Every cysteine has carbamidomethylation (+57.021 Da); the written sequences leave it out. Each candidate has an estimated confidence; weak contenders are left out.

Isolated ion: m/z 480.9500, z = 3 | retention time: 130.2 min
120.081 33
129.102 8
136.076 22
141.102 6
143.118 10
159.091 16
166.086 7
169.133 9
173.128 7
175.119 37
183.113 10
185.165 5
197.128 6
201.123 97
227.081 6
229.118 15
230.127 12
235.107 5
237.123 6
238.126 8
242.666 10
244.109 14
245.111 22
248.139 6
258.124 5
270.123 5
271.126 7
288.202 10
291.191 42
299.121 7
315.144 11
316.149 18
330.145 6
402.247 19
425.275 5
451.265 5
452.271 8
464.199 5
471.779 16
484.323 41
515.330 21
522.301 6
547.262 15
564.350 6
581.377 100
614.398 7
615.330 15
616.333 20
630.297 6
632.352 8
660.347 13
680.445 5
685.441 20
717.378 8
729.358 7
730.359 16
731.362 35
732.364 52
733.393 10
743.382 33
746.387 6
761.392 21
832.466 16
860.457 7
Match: FRDAGITVPPVLR
Confidence: near certain
Modifications: none; Calculated monoisotopic mass: 1439.8249 Da; Precursor error: +2.3 ppm; Share of listed intensity explained: 38%; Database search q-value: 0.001; Neutral mass: 1439.828 Da; Residues whose order the peaks leave open: F1-G5, P10-V11
Ion assignments:
- 581.377: y5
- 291.191: y5(2+)
- 484.323: y4
- 175.119: y1
- 120.081: immonium F
- 743.382: b7-18
- 761.392: b7
- 832.466: a8
- 547.262: b5
- 660.347: b6
- 288.202: y2
- 242.666: y4(2+)
- 632.352: a6
- 860.457: b8
- 564.350: y5-17
- 680.445: y6

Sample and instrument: Organism: Phormidium sp. OSCR. Protease: trypsin. Spectra were acquired by HCD fragmentation; the instrument was Q Exactive.